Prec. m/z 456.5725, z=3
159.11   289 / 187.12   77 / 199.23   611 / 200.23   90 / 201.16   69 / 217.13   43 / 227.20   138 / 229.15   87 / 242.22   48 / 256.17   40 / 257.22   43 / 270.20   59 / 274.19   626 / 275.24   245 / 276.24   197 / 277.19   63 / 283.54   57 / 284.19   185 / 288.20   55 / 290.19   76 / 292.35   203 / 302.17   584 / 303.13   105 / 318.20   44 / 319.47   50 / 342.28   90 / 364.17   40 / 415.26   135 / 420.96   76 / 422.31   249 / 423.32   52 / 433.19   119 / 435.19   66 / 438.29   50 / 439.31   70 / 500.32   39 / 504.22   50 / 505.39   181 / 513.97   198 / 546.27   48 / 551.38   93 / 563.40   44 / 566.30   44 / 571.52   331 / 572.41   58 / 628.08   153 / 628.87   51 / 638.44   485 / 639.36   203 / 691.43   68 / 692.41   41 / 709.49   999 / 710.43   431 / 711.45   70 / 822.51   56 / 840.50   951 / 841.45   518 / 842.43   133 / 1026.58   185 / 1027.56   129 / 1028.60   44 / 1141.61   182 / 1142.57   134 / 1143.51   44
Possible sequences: {"IIDWMASEFKK": "almost certain"}
Modified residues: none
Chemical formula: C64H98N14O17S
Precursor error: +0.1 ppm
Share of listed intensity explained: 63%
Measured neutral mass: 1366.696 Da
Fragment annotation: y(2) +KK 275.24 | y(3) +F 422.31 | y(4) +E 551.38 | y(5) +S 638.44 | y(6) +A 709.49 | y(7) +M 840.50 | y(7)^2 420.96 | y(8) +W 1026.58 | y(8)^2 513.97 | y(9) +D 1141.61 | y(9)^2 571.52 | y(10)^2 +I 628.08 | b(2) +II 227.20 | b(3) +D 342.28 | y(2)-H2O 257.22 | y(6)-H2O 691.43 | y(7)-H2O 822.51 | a(2) 199.23 | a(4) 500.32 | imm. W 159.11 | y(3) 13C 423.32 | y(5) 13C 639.36 | y(6) 13C 710.43 | y(7) 13C 841.45 | y(8) 13C 1027.56 | y(9) 13C 1142.57

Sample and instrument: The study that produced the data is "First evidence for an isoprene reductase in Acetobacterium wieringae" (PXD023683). Pooled cell aggregates bead-beaten, 30 kDa filter washed, FASP with DTT/iodoacetamide and trypsin; nanoLC C18 30 min gradient, Orbitrap Fusion Lumos positive ESI data-dependent acquisition, label-free. Experimental condition: organism: enrichment culture (Acetobacterium wieringae and Comamonas sp.); material: cells; medium: H2/bicarbonate minimal medium; treatment: no isoprene; time: 10 days. The peptides come from proteins digested with trypsin. Fragmentation was carried out by HCD, with Orbitrap Fusion Lumos as the instrument. Fragments were measured at unit resolution, so match them within 0.5 m/z.